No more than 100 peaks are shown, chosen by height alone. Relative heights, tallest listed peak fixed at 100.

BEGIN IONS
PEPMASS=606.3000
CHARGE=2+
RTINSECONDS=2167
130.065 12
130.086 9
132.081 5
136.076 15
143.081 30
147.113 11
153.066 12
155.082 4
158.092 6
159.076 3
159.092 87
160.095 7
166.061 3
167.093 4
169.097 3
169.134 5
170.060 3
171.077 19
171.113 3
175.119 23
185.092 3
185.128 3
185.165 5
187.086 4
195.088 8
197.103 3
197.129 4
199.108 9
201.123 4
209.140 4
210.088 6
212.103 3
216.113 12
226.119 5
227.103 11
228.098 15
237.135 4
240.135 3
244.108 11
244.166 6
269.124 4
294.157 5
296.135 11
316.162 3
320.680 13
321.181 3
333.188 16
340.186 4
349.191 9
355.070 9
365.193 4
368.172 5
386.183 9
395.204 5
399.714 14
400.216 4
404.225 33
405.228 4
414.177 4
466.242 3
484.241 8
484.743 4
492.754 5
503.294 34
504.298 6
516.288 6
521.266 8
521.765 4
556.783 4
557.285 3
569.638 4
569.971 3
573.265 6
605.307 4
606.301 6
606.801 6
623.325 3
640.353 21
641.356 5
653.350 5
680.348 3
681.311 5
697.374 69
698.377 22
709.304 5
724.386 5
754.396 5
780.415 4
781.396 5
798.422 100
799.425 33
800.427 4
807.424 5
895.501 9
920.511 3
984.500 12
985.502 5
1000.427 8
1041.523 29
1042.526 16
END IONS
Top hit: (+42.01)-GAGWTGHVAGTR (high, 99%)
Molecular formula: C52H78N18O16; Calculated mass: 1210.5843 Da; Precursor error: +0.9 ppm; Matched intensity: 79%; From protein: Nicotinate-nucleotide pyrophosphorylase [carboxylating] (QPRT, Q15274); Protein positions: 127-138; Protein's organism: Homo sapiens; Measured neutral mass: 1210.585 Da; Stretches of unproven order: G10-T11
What each peak is: 143.081 [a(2)], 153.066 [b(2)-H2O], 158.092 [y(1)-NH3], 159.076 [internal TG], 159.092 [W immonium], 160.095 [W immonium iso1], 167.093 [internal GH-CO], 171.077 [b(2)], 171.113 [internal VA], 175.119 [y(1)], 195.088 [internal GH], 209.140 [internal HV-CO], 210.088 [b(3)-H2O], 216.113 [internal GW-CO], 228.098 [b(3)], 237.135 [internal HV], 244.108 [internal GW], 294.157 [internal GHV], 296.135 [internal TGH], 316.162 [y(3)-NH3], 320.680 [y(6)++], 321.181 [y(6)++ iso1], 333.188 [y(3)], 340.186 [y(7)-H2O++], 349.191 [y(7)++], 365.193 [internal GHVA], 386.183 [a(4)], 395.204 [internal TGHV], 399.714 [y(8)++], 400.216 [y(8)++ iso1], 404.225 [y(4)], 405.228 [y(4) iso1], 414.177 [b(4)], 484.241 [y(9)-NH3++], 484.743 [y(9)-NH3++ iso1], 492.754 [y(9)++], 503.294 [y(5)], 504.298 [y(5) iso1], 521.266 [y(10)++], 521.765 [y(10)++ iso1], 556.783 [y(11)++], 557.285 [y(11)++ iso1], 606.301 [precursor++], 606.801 [precursor++ iso1], 623.325 [y(6)-NH3], 640.353 [y(6)], 641.356 [y(6) iso1], 680.348 [y(7)-NH3], 681.311 [a(7)], 697.374 [y(7)], 698.377 [y(7) iso1], 709.304 [b(7)], 780.415 [y(8)-H2O], 781.396 [y(8)-NH3], 798.422 [y(8)], 799.425 [y(8) iso1], 800.427 [y(8) iso2], 984.500 [y(9)], 985.502 [y(9) iso1], 1041.523 [y(10)], 1042.526 [y(10) iso1]

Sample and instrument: The sample analysed here came from Homo sapiens. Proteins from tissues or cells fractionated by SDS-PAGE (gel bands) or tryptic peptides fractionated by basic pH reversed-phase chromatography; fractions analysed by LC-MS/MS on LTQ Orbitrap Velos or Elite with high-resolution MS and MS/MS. Recorded for this sample: clinical group: histologically normal; time: fetal; material: ovary; extract: SDS-PAGE gel protein fractionation; method: gel fractionation, LTQ Orbitrap Velos; fraction: 18. Digestion: trypsin. Fragmented using HCD.